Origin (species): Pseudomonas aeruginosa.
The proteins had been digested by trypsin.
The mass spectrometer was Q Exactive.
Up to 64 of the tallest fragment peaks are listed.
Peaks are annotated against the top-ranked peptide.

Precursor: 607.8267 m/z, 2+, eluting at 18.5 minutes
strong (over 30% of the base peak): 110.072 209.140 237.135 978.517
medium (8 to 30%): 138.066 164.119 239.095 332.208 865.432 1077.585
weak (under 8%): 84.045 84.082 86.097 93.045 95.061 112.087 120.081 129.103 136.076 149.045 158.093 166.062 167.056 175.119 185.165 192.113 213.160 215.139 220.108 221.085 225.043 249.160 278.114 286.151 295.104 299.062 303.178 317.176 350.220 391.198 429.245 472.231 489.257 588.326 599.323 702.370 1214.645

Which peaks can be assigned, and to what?
y1 +R 175.119 | y2 +Q 303.178 | y3 +W 489.257 | y4 +V 588.326 | y5 +N 702.370 | y6 +Y 865.432 | y7 +I 978.517 | y8 +V 1077.585 | b2 +HV 237.135 | b3 +I 350.220 | y1-NH3 158.093 | y2-NH3 286.151 | y3-NH3 472.231 | b3-H2O 332.208 | a2 209.140 | p 1214.645 | VI-CO internal 185.165 | VI internal 213.160 | YN internal 278.114 | IYN internal 391.198 | Imm-Q-NH3 84.045 | Imm-L/I 86.097 | Imm-H 110.072 | Imm-R-NH3 112.087 | Imm-Y 136.076

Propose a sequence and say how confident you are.
HVIYNVWQR (prob. 0.99)